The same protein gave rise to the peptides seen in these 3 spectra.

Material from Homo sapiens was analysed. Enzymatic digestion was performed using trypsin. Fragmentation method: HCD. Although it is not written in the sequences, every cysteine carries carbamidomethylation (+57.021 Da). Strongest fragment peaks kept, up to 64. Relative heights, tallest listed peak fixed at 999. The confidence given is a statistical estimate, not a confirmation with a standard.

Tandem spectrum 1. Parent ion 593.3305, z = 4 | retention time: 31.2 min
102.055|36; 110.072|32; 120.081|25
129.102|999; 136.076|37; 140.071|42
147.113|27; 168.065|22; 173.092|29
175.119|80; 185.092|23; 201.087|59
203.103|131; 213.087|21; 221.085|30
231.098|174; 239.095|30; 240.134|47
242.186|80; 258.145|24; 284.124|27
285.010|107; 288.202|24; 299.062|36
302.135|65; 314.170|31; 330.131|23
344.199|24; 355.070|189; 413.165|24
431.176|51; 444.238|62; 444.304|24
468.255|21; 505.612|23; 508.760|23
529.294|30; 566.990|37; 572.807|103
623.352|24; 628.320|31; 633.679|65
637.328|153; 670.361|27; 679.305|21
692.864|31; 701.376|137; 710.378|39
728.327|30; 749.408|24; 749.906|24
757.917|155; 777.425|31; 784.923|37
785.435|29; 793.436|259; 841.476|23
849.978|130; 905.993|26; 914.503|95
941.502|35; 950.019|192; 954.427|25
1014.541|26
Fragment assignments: 175.119 is y1 +R | 288.202 is y2 +L | 444.304 is y3 +R | 344.199 is y5++ +NE | 444.238 is y7++ +AE | 508.760 is y8++ +E | 572.807 is y9++ +K | 637.328 is y10++ +E | 701.376 is y11++ +K | 757.917 is y12++ +L | 505.612 is y12+++ | 793.436 is y13++ +A | 529.294 is y13+++ | 849.978 is y14++ +I | 566.990 is y14+++ | 914.503 is y15++ +E | 950.019 is y16++ +A | 633.679 is y16+++ | 1014.541 is y17++ +E | 710.378 is y18+++ +T | 242.186 is b2 +LK | 785.435 is b7 | 670.361 is y5-NH3 | 628.320 is y10-H2O++ | 692.864 is y11-NH3++ | 749.408 is y12-NH3++ | 784.923 is y13-NH3++ | 905.993 is y15-NH3++ | 941.502 is y16-NH3++ | 173.092 is int. EA-CO | 201.087 is int. EA | 203.103 is int. TE-CO | 213.087 is int. TE-H2O | 231.098 is int. TE | 240.134 is int. KE-H2O | 258.145 is int. KE | 284.124 is int. TEA-H2O | 302.135 is int. TEA | 314.170 is int. AEI | 330.131 is int. EAE | 431.176 is int. TEAE | 102.055 is imm. E | 749.906 is y12-NH3++ 13C
Potential peptides:
  LKTEAEIALKEKEAENERLR (very strong, 99%)

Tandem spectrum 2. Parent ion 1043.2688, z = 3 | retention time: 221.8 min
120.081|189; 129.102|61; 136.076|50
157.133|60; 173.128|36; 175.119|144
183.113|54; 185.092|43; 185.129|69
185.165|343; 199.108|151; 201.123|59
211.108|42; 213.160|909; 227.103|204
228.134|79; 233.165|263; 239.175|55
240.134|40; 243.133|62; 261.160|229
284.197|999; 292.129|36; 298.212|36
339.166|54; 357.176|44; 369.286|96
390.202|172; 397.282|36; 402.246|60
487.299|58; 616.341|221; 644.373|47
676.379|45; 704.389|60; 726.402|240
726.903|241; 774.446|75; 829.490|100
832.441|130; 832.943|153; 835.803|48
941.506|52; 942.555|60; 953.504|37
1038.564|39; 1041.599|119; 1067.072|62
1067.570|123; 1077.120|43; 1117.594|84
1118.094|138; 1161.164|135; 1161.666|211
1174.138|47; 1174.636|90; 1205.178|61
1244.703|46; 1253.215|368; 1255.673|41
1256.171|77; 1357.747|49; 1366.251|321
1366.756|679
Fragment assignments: 175.119 is y1 +R | 402.246 is y3 +QV | 644.373 is y5 +LE | 829.490 is y7 +GK | 1041.599 is y18++ | 1077.120 is y19++ +A | 1161.164 is y21++ +PA | 1253.215 is y23++ +PS | 1366.251 is y25++ +PE | 213.160 is b2 +VL | 284.197 is b3 +A | 397.282 is b4 +L | 185.165 is a2 | 369.286 is a4 | 157.133 is int. LA-CO | 185.092 is int. PS | 185.129 is int. LA | 199.108 is int. PT | 227.103 is int. PE | 228.134 is int. QV | 240.134 is int. PAA | 243.133 is int. EL | 298.212 is int. LAL | 339.166 is int. EQV-H2O | 357.176 is int. EQV | 1161.666 is y21++ 13C | 1366.756 is y25++ 13C
Potential peptides:
  VLALPEPSPAAPTLRSELELTLGKLEQVR (strong, 90%)

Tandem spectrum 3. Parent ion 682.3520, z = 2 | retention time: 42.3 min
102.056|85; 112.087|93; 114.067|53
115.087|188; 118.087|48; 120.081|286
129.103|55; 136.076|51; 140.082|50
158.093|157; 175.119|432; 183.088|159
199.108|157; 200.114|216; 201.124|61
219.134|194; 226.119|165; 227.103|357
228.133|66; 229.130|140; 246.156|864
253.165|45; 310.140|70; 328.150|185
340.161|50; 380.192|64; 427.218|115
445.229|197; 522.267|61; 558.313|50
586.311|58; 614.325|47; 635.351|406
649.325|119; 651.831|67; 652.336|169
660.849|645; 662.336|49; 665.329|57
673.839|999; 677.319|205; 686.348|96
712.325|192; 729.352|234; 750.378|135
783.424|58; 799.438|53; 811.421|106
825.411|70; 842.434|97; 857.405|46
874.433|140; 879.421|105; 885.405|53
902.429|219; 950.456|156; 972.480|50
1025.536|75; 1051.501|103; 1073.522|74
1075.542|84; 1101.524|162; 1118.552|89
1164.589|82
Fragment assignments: 175.119 is y1 +R | 246.156 is y2 +A | 522.267 is y4 +FE | 635.351 is y5 +L | 750.378 is y6 +D | 879.421 is y7 +E | 950.456 is y8 +A | 1051.501 is y9 +T | 1164.589 is y10 +L | 200.114 is b1 +[Carbamyl]-R | 614.325 is b5 | 729.352 is b6 +D | 842.434 is b7 +L | 1118.552 is b9 +FE | 158.093 is y1-NH3 | 229.130 is y2-NH3 | 712.325 is b6-NH3 | 825.411 is b7-NH3 | 972.480 is b8-NH3 | 1101.524 is b9-NH3 | 673.839 is precursor-NH3++ | 102.056 is imm. E | 112.087 is imm. R-NH3 | 120.081 is imm. F
Potential peptides:
  [Carbamyl]-RLTAEDLFEAR (very strong, 99%)

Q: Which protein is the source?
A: Plectin (PLEC, Q15149).